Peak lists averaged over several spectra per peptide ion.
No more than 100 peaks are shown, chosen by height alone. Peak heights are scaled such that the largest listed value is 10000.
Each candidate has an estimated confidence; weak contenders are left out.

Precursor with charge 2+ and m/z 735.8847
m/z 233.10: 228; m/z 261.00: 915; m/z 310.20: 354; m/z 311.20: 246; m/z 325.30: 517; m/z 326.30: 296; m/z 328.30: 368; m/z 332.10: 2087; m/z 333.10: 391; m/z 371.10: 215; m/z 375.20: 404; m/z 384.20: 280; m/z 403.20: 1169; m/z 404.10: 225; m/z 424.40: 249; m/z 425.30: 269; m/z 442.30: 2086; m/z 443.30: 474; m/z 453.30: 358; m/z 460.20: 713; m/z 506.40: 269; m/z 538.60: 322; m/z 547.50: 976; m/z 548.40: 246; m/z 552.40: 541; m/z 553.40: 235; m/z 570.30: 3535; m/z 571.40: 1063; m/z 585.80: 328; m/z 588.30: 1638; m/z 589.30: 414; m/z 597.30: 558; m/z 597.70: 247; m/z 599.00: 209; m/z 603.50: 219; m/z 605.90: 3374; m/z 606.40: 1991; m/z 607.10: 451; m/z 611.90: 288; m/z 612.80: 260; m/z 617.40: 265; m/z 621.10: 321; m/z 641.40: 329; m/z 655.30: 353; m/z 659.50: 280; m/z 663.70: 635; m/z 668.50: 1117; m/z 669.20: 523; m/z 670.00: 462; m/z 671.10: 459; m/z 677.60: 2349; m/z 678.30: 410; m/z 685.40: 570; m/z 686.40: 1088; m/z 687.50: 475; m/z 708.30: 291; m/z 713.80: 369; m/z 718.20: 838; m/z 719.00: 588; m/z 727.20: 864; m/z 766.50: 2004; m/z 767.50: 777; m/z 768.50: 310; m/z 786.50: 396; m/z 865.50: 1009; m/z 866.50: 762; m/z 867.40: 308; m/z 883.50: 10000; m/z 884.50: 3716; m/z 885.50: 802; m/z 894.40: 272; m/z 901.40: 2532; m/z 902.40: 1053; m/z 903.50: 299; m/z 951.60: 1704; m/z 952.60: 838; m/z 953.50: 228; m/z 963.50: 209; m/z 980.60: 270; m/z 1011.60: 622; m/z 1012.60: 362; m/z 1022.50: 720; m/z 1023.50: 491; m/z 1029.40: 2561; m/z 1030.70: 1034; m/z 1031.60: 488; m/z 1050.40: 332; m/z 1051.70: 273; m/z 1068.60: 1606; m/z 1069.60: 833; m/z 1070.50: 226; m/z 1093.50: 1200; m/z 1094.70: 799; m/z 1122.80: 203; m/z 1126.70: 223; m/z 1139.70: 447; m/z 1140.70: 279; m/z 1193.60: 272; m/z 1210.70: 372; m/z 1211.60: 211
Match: MEAAGKPTDKPNLV, probability 99%
Theoretical neutral mass: 1469.7548 Da | Intensity explained: 56%
Fragment matches:
y4 442.30
y8 883.50
y9 +K 1011.60
y10 +G 1068.60
y11 +A 1139.70
y12 +A 1210.70
y12++ 605.90
b2 +ME 261.00
b3 +A 332.10
b4 +A 403.20
b5 +G 460.20
b6 +K 588.30
b9 +PTD 901.40
b10 +K 1029.40
b11 +P 1126.70
b13++ +NL 677.60
y8-H2O 865.50
y12-NH3 1193.60
a2 233.10
a4 375.20
y5 or b6-H2O 570.30
precursor-H2O++ 727.20
b4 iso1 404.10
y4 iso1 443.30
b6 iso1 589.30
y8 iso1 884.50
b9 iso1 902.40
y9 iso1 1012.60
y10 iso1 1069.60
y11 iso1 1140.70
y12 iso1 1211.60

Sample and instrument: The sample originates from Escherichia coli. The peptide ions were fragmented by CID. Low-resolution MS/MS; allow 0.5 m/z on fragment masses.